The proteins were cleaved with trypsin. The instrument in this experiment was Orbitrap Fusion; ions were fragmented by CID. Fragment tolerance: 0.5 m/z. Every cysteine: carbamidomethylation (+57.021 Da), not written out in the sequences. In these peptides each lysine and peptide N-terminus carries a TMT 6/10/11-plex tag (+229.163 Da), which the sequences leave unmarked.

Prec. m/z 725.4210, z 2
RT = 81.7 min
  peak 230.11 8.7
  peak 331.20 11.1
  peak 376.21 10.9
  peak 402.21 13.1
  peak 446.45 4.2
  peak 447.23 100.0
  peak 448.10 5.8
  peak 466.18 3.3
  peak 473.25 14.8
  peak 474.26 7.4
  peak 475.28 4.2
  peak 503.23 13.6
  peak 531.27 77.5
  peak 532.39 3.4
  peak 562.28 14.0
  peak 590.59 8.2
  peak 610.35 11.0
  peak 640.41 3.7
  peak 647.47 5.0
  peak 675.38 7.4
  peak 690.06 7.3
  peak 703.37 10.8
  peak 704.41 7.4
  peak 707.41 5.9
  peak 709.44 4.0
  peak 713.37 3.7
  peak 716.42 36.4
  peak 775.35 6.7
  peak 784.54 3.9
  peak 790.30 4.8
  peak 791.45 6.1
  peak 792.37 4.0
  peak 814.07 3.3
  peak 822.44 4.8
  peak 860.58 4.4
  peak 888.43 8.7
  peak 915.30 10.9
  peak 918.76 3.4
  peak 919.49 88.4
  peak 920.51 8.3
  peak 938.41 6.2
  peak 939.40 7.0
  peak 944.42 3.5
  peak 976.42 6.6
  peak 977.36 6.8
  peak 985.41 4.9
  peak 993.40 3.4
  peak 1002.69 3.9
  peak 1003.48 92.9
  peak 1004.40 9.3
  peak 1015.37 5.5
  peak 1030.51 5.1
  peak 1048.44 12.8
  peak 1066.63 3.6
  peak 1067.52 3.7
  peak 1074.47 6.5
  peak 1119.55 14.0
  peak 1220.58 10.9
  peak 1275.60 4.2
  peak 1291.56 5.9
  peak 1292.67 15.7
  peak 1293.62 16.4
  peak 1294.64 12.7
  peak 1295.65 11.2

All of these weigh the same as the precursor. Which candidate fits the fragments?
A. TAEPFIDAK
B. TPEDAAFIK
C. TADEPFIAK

TAEPFIDAK, option A. The counts of b and y ions that match are 15 for A, 7 for B and 9 for C.

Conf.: almost certain
Peak assignments:
376.21: y1
447.23: y2
562.28: y3
675.38: y4
822.44: y5
919.49: y6
1048.44: y7
1119.55: y8
331.20: b1
402.21: b2
531.27: b3
775.35: b5
888.43: b6
1003.48: b7
1074.47: b8
1030.51: y7-H2O
610.35: b4-H2O
985.41: b7-H2O
503.23: a3
716.42: precursor-H2O 2+
448.10: y2 M+1
532.39: b3 M+1
920.51: y6 M+1
1004.40: b7 M+1